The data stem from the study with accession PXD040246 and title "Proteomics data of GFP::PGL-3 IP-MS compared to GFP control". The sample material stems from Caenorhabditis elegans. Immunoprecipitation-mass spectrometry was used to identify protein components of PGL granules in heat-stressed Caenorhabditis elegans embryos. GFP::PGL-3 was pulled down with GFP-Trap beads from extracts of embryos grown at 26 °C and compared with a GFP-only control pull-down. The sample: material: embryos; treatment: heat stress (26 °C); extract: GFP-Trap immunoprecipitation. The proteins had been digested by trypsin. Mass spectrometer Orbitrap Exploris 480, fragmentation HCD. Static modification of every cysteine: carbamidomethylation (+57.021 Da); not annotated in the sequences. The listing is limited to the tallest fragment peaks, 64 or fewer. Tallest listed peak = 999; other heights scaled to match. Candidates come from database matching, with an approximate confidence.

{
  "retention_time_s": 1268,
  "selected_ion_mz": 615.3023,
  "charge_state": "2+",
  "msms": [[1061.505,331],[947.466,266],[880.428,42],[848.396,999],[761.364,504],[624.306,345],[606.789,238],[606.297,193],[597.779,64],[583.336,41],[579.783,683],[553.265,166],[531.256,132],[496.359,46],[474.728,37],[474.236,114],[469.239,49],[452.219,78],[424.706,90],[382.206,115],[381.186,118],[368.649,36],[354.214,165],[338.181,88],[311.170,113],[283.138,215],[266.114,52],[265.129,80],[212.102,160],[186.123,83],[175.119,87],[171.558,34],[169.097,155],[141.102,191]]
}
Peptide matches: {"APNVSHATNYR": "99%"}
Mods: none
Formula: C52H80N18O17
Mass error: -3.9 ppm
Explained intensity: 94%
Backbone bonds with an ion: 10 of 10
Peptide ends: one end was not made by the enzyme
Order not shown by the fragments: none
Marked peaks:
- y1, 175.119
- y2, 338.181
- y3, 452.219
- y4, 553.265
- y5, 624.306
- y6, 761.364
- y6++, 381.186
- y7, 848.396
- y7++, 424.706
- y8, 947.466
- y8++, 474.236
- y9, 1061.505
- y9++, 531.256
- y10++, 579.783
- b2, 169.097
- b3, 283.138
- b4, 382.206
- b5, 469.239
- b6, 606.297
- b3-H2O, 265.129
- b3-NH3, 266.114
- a2, 141.102
- a4, 354.214
- prec-NH3++, 606.789
- internal-PN, 212.102
- internal-PNV, 311.170